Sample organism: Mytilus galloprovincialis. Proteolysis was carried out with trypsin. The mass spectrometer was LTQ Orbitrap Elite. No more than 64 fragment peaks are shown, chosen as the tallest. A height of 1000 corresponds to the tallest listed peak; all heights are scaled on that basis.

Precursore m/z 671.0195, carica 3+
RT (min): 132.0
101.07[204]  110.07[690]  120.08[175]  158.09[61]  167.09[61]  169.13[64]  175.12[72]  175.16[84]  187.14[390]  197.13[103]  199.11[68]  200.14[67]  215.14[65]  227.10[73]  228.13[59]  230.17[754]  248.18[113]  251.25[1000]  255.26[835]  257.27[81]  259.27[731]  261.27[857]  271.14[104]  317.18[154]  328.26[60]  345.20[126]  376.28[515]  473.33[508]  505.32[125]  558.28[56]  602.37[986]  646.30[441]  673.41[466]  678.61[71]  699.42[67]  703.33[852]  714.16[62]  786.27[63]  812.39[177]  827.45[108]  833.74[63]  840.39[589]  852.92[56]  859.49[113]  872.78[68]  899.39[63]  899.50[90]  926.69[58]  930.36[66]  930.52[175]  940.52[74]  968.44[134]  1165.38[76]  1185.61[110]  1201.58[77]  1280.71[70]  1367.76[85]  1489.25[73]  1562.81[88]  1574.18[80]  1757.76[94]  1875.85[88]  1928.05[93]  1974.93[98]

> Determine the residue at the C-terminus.
K = lysine.

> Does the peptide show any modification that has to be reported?
Yes, it carries a TMT 6/10/11-plex tag on the N-terminus, deamidation on N3 and a TMT 6/10/11-plex tag on K13.

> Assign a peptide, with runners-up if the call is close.
[TMT6plex]-DWN[Deamidated]GHQLAWAPEK[TMT6plex]
Estimated confidence: 0.98
Lower-ranked matches: none close

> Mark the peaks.
376.28 [y1 +K[TMT6plex]]; 505.32 [y2 +E]; 602.37 [y3 +P]; 673.41 [y4 +A]; 859.49 [y5 +W]; 930.52 [y6 +A]; 345.20 [b1 +[TMT6plex]-D]; 646.30 [b3 +WN[Deamidated]]; 703.33 [b4 +G]; 840.39 [b5 +H]; 968.44 [b6 +Q]; 812.39 [a5]; 101.07 [imm Q]; 110.07 [imm H]; 230.17 [cleaved tag]